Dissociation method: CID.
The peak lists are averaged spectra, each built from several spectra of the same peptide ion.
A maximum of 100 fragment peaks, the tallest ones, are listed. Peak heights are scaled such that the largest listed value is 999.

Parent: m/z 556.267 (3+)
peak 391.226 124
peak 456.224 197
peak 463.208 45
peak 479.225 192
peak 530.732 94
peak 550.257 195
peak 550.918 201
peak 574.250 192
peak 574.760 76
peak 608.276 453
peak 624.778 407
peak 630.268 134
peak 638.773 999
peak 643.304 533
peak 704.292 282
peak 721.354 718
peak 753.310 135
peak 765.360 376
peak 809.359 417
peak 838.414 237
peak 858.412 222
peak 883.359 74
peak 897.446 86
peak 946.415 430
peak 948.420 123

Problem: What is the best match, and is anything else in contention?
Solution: HLNNELHSDSEMLK
Est. probability: 0.99
Could also be: none found

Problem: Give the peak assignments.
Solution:
638.77,b11^2
721.35,b6
608.28,b5
946.42,y8
809.36,y7
765.36,y13^2
704.29,b12^2
858.41,b7
550.26,precursor-18^3
479.23,b4
574.25,b10^2
630.27,b11-17^2
391.23,y3
530.73,b9^2
574.76,b10^2 13C

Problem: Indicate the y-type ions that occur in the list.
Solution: y3, y7, y8 and y13.